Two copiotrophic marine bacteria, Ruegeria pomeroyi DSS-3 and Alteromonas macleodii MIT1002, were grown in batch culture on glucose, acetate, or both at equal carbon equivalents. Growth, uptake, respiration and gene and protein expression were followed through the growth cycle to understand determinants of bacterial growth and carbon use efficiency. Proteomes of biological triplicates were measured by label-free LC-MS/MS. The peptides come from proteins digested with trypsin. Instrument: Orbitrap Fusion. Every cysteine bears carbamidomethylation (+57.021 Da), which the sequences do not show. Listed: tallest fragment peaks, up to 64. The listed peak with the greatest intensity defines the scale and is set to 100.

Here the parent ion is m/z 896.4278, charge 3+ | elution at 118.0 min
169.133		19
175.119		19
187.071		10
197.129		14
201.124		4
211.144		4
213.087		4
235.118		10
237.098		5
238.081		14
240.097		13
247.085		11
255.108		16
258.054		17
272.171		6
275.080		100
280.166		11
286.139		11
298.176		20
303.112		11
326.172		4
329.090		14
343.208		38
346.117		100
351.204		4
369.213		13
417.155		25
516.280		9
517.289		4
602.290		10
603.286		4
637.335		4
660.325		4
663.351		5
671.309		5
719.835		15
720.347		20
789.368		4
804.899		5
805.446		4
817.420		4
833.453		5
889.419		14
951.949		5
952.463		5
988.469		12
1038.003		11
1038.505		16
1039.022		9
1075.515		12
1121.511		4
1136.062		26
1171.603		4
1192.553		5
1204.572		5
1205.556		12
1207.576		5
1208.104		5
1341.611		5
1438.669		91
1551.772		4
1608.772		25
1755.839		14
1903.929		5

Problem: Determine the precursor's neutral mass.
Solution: Result 2686.262 Da; calc: (m/z − 1.00728) × 3.

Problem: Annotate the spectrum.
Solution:
* 175.119 = y1 +R
* 272.171 = y2 +P
* 343.208 = y3 +A
* 602.290 = y6 +SGD
* 889.419 = y8 +TW
* 988.469 = y9 +V
* 1075.515 = y10 +S
* 1204.572 = y11 +E
* 1341.611 = y12 +H
* 671.309 = y12^2
* 1438.669 = y13 +P
* 719.835 = y13^2
* 1551.772 = y14 +L
* 1608.772 = y15 +G
* 804.899 = y15^2
* 1755.839 = y16 +F
* 951.949 = y17^2 +F
* 1038.003 = y19^2 +TA
* 1136.062 = y21^2 +PV
* 275.080 = b2 +NC
* 346.117 = b3 +A
* 417.155 = b4 +A
* 258.054 = b2-NH3
* 329.090 = b3-NH3
* 247.085 = a2
* 169.133 = internal PV-CO
* 187.071 = internal DA
* 197.129 = internal PV
* 201.124 = internal VT
* 211.144 = internal LP
* 235.118 = internal PH
* 280.166 = internal PVT-H2O
* 298.176 = internal PVT
* 303.112 = internal CAA
* 369.213 = internal APVT
* 516.280 = internal PVTAF
* 663.351 = internal PVTAFF
* 1038.505 = y19^2+i

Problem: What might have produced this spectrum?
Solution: NCAAPVTAFFGLPHESVTWSGDAPR
Confidence in the match: 99%

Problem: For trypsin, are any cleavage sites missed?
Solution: None present.

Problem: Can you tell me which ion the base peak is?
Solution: The ion at m/z 346.117 is b3, corresponding to the first 3 residues (NCA), charge 1+.

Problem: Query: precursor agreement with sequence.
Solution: Theory gives m/z 896.4272; the error is then +0.7 ppm.

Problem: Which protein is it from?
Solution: CENP-V/GFA domain-containing protein (SPO2933, Q5LPB5, Ruegeria pomeroyi), residues 32 to 56.